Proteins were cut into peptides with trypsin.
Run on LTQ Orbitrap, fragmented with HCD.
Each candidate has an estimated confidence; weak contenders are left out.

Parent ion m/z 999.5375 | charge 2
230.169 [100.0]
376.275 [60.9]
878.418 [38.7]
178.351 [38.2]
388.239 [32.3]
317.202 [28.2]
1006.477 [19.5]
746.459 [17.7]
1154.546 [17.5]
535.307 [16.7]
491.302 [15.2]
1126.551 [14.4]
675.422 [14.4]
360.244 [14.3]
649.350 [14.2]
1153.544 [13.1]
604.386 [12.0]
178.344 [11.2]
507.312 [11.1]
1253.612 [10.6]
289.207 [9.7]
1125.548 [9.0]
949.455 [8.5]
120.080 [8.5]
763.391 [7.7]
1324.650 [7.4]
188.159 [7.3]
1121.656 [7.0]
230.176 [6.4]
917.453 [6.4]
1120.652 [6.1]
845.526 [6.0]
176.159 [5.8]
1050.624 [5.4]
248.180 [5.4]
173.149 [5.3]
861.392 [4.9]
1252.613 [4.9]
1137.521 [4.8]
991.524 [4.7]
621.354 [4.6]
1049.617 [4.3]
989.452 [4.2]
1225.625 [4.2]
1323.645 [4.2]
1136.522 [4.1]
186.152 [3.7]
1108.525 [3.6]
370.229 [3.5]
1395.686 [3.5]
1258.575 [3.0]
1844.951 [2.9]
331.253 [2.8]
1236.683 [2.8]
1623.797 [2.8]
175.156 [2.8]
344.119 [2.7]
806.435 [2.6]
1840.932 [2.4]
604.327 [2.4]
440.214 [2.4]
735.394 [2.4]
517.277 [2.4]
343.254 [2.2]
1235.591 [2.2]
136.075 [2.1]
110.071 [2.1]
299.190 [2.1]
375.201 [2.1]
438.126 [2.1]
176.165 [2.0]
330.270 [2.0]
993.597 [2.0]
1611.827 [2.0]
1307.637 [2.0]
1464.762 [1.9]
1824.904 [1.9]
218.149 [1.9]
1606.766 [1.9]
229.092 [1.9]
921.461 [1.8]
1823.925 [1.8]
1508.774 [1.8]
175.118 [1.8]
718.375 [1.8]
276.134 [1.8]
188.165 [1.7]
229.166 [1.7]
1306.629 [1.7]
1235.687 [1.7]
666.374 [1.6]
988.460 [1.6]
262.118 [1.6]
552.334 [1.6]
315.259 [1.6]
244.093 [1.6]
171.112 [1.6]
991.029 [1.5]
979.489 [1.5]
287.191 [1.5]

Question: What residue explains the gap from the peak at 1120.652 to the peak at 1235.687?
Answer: Subtraction gives 115.035, which matches the residue mass of aspartate (D) (115.027).

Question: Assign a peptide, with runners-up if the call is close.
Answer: {"[+229.1629]-SAFNNDAGFVAALDK[+229.1629]": "99%"}

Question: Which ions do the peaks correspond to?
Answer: y1 (376.275); y2 (491.302); y3 (604.386); y4 (675.422); y5 (746.459); y6 (845.526); y8 (1049.617); y9 (1120.652); y10 (1235.687); b1 (317.202); b2 (388.239); b3 (535.307); b4 (649.350); b5 (763.391); b6 (878.418); b7 (949.455); b8 (1006.477); b9 (1153.544); b10 (1252.613); b11 (1323.645); b2-H2O (370.229); b6-NH3 (861.392); b8-H2O (988.460); b8-NH3 (989.452); b9-NH3 (1136.522); b10-NH3 (1235.591); b11-NH3 (1306.629); a1 (289.207); a2 (360.244); a3 (507.312); a4 (621.354); a5 (735.394); a7 (921.461); a9 (1125.548); prec-NH3 2+ (991.029); int. VA (171.112); int. NN (229.092); int. DAG (244.093); int. FN (262.118); int. AGF (276.134); int. NND (344.119); int. AGFV (375.201); imm. F (120.080); cleaved tag (230.169); y8 isotope (1050.624); y9 isotope (1121.656); b9-NH3 isotope (1137.521); b9 isotope (1154.546); b11-NH3 isotope (1307.637)

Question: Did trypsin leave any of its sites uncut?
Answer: There are none.

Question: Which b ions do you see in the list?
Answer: b1, b2, b3, b4, b5, b6, b7, b8, b9, b10 and b11.

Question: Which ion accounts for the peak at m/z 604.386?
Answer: That peak, m/z 604.386, is y3: the last 3 residues (LDK), charge 1+.

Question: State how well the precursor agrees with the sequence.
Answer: Against the calculated m/z of 999.5385, the error is -1.0 ppm.